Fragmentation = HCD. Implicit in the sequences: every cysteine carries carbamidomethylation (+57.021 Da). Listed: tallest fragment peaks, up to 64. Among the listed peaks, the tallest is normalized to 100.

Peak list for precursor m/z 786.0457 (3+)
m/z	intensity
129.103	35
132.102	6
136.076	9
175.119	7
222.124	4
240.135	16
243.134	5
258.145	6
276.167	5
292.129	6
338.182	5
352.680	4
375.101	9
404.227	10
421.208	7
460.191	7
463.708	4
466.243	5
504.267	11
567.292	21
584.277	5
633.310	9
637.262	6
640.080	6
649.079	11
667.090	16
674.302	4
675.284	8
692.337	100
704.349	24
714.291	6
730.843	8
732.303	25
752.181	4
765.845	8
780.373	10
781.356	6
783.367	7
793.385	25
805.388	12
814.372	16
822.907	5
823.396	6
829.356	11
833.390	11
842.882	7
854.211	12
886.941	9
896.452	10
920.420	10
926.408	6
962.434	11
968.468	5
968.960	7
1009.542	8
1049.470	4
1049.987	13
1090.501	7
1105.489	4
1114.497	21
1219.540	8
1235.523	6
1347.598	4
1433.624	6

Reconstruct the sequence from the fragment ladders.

Precursor m/z 786.0457 at 3+ works out to 2355.115 Da neutral mass.

y ions: C-terminus first, starting mass water plus a proton (19.018):
y1 175.119: +156.101 = R
y2 276.167: +101.048 = T
y3 404.227: +128.060 = Q
y4 567.292: +163.065 = Y
y5 704.349: +137.057 = H
y6 833.390: +129.041 = E
y7 962.434: +129.044 = E
y8 1090.501: +128.067 = Q
y9 1219.540: +129.039 = E
y10 1347.598: +128.058 = Q
Between the last y ion and the whole peptide (MH+): 1008.52 = an unassigned stretch

b ions in order from the N-terminus, measured from a proton (1.007):
b2 258.145: +257.138 = a gap that may be E + K, or R + T (this step gives no order)
b3 421.208: +163.063 = Y
b4 584.277: +163.069 = Y
b6 783.367: +199.090 = a gap that may be A + Q (this step gives no order)
b7 896.452: +113.085 = L/I
b8 1009.542: +113.090 = L/I

Combined: {257.138}YY{199.090}LLQEQEEHYQTR. These steps give only the mass of each gap. Mass does not tell L from I, so L stands for either.

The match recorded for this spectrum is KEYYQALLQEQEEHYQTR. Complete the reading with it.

KE accounts for the 257.138 gap (calc. 257.138).
QA accounts for the 199.090 gap (calc. 199.096).
The whole peptide comes to 2355.113 Da, against 2355.115 measured.

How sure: 99%
Ion assignments: 175.119 [y1 +R], 276.167 [y2 +T], 404.227 [y3 +Q], 567.292 [y4 +Y], 704.349 [y5 +H], 352.680 [y5++], 833.390 [y6 +E], 962.434 [y7 +E], 1090.501 [y8 +Q], 1219.540 [y9 +E], 1347.598 [y10 +Q], 674.302 [y10++], 730.843 [y11++ +L], 822.907 [y13++ +AL], 886.941 [y14++ +Q], 968.468 [y15++ +Y], 1049.987 [y16++ +Y], 258.145 [b2 +KE], 421.208 [b3 +Y], 584.277 [b4 +Y], 783.367 [b6 +QA], 896.452 [b7 +L], 1009.542 [b8 +L], 240.135 [b2-H2O], 780.373 [precursor-NH3+++], 136.076 [imm(Y)]